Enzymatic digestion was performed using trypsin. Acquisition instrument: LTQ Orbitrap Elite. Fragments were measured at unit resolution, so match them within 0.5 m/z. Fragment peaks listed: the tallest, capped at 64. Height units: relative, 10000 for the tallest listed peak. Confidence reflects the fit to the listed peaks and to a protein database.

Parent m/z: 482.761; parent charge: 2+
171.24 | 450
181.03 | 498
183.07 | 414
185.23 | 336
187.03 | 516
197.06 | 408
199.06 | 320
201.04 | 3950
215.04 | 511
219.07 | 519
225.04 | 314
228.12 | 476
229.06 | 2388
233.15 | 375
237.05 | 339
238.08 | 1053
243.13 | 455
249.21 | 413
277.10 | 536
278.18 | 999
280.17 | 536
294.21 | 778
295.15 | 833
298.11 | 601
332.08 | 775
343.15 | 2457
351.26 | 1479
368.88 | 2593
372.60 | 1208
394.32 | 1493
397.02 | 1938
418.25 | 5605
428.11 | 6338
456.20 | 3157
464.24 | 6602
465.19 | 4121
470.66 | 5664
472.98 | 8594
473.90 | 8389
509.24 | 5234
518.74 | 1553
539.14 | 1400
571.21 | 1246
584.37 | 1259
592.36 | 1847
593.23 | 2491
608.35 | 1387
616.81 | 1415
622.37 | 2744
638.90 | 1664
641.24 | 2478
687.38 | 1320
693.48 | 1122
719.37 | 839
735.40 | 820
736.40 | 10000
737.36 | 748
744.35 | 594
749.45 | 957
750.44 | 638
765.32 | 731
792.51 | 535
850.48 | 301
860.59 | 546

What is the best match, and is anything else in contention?
DINLDVNR(+6.02) [0.99]

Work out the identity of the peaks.
181.03 (y1), 201.04 (a2), 229.06 (b2), 277.10 (y2-H2O), 278.18 (y2-NH3), 295.15 (y2), 343.15 (b3), 368.88 (y6 2+), 394.32 (y3), 456.20 (b4), 509.24 (y4), 571.21 (b5), 622.37 (y5), 719.37 (y6-NH3), 736.40 (y6), 737.36 (y6 13C)

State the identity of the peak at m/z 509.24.
m/z 509.24 is identified as y4, representing the last 4 residues (DVNR), charge 1+.